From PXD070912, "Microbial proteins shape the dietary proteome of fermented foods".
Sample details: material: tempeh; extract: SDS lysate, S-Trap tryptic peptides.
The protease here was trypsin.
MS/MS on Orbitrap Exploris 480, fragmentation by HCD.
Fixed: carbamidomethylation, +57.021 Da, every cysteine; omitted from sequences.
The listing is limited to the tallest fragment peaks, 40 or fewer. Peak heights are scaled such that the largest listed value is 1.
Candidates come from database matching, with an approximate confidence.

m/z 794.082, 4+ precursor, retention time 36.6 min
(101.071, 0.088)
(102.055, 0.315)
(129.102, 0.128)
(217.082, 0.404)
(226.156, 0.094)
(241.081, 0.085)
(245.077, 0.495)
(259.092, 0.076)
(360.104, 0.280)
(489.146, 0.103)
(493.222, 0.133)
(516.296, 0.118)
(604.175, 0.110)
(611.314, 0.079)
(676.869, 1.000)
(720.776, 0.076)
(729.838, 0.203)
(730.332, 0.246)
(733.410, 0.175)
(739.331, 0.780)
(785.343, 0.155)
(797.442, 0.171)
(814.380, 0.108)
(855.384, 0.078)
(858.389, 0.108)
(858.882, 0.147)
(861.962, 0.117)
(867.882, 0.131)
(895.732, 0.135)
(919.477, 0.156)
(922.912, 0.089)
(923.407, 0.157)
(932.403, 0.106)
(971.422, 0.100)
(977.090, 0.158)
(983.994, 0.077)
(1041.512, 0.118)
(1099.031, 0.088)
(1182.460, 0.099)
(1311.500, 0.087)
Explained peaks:
y9++ 516.296
y12++ +PSH 676.869
y13++ +I 733.410
y14++ +Q 797.442
y15++ +E 861.962
y16++ +D 919.477
y17++ +E 983.994
y18++ +D 1041.512
y19++ +D 1099.031
y21+++ +DE 814.380
y23+++ +DE 895.732
y25+++ +DE 977.090
b2+ +DE 245.077
b3+ +D 360.104
b4+ +E 489.146
b5+ +D 604.175
y1-H2O+ 129.102
a2+ 217.082
immonium Q 101.071
immonium E 102.055
Peptide call: DEDEDEDEDDEDEQIPSHPPRRPSHGK - 99%
PTMs: none | Matched intensity: 59% | Bonds covered: 14 of 26 | Peptide ends: one end was not made by the enzyme | Order not fixed by the main ion series: D1-E2, D7-E8, P16-H18, P19-K27